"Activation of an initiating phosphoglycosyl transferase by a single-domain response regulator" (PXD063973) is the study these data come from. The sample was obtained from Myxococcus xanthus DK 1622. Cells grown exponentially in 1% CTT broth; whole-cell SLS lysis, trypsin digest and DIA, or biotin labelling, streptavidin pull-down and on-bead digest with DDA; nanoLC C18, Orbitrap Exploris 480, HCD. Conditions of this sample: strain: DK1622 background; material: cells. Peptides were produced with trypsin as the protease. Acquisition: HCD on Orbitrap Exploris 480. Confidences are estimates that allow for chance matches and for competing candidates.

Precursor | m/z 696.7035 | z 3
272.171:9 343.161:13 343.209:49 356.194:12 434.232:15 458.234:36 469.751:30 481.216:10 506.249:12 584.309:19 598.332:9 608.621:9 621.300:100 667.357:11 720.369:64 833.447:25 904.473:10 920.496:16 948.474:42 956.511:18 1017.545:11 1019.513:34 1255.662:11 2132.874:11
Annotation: y2 at 272.17, b3 at 343.16, y3 at 343.21, internal NLQ at 356.19, y4 at 458.23, b5 at 584.31, y5 at 621.30, y6 at 720.37, y7 at 833.45, y8 at 948.47, b9 at 956.51, y9 at 1019.51, b12 at 1255.66
Possible sequences:
* VENLQTISAIADLVYDARP 0.99
Mods: none; Theoretical neutral mass: 2087.0899 Da; Precursor error: -0.6 ppm; Backbone bonds with an ion: 11 of 18; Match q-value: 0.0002; Stretches of unproven order: V1-N3, L4-Q5, T6-A9, R18-P19